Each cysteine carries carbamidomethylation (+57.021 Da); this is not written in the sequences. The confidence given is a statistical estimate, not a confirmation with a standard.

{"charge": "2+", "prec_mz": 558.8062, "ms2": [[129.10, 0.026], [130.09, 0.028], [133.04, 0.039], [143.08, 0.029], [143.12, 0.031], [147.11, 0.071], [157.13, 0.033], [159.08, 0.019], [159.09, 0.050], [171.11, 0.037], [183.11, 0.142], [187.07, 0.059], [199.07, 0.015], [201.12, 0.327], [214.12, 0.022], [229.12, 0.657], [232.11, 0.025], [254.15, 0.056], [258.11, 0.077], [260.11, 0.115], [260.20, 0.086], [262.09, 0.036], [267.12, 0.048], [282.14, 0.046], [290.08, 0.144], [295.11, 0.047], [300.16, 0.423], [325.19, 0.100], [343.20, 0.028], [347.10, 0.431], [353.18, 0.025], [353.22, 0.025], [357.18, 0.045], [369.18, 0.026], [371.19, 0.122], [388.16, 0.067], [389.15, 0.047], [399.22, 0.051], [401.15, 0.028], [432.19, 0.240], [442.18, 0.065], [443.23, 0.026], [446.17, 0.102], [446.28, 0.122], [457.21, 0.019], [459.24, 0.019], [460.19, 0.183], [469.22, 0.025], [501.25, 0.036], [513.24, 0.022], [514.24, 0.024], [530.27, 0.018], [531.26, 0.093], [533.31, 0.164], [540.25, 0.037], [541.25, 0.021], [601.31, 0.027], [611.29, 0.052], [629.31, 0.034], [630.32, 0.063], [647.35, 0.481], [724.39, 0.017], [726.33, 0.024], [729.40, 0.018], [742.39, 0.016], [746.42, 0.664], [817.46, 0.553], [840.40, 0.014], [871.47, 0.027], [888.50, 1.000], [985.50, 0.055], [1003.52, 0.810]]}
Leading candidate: LDAAVNSWLK (0.99)
Formula: C51H81N13O15; Calculated monoisotopic mass: 1115.5975 Da; Mass error: +0.3 ppm; Intensity explained: 71%; Bond coverage: 9 of 9; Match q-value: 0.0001; Protein match: Glucose 1,6-bisphosphate synthase (LOC113497187, A0A7E5VVP9); Observed mass: 1115.598 Da; Order not fixed by the main ion series: none
Annotation:
129.10 y1-H2O
130.09 y1-NH3
143.08 internal-AA
143.12 internal-AV-CO
147.11 y1
159.08 internal-DA-CO
159.09 imm(W)
171.11 internal-AV
187.07 internal-DA
201.12 a2
214.12 internal-VN
229.12 b2
258.11 internal-DAA
260.20 y2
282.14 b3-H2O
300.16 b3
343.20 a4
353.18 b4-H2O
357.18 internal-DAAV
371.19 b4
388.16 internal-NSW
446.28 y3
501.25 internal-NSWL
533.31 y4
630.32 y5-NH3
647.35 y5
729.40 y6-NH3
746.42 y6
817.46 y7
871.47 y8-NH3
888.50 y8
1003.52 y9

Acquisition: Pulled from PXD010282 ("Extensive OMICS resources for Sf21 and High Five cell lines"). Species in the dataset: Spodoptera frugiperda and Trichoplusia ni. Conditions of this sample: strain: High Five; material: cells; extract: tryptic peptides, high pH reversed-phase prefractionated; method: MaxQuant Andromeda peak list, HCD FTMS. Protein digestion was performed with trypsin. Peaks come from MaxQuant's processed lists, in which most multiply charged fragments are given as 1+.